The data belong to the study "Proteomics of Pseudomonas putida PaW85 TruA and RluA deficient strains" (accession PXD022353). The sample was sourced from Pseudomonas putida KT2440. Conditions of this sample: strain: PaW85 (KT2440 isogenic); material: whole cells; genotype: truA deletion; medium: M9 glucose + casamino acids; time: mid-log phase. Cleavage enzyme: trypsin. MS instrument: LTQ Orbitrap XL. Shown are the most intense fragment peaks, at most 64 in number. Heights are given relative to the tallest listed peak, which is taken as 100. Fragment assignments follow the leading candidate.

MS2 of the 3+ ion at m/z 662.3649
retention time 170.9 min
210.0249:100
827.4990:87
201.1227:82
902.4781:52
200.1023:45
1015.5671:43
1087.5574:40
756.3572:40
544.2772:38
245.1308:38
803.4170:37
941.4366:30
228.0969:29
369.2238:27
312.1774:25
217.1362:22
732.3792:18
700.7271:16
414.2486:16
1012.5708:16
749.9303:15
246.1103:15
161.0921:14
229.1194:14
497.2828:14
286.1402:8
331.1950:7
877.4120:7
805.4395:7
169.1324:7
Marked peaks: 732.3792 is y7+, 803.4170 is y8+ +A, 902.4781 is y9+ +V, 1015.5671 is y10+ +I, 749.9303 is y15++, 246.1103 is b3+ +TSG, 805.4395 is y16-NH3++, 228.0969 is b3-H2O+, 161.0921 is a2+
Ranked matches:
1. TSGLQAADLIIVAGRPSMGK (prob. 90%)
Calculated mass: 1984.0775 Da
Cleavages seen: 6 of 19
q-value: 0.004
Protein: Replicative DNA helicase (dnaB, Q88DF2)
Species: Pseudomonas putida
Neutral mass: 1984.073 Da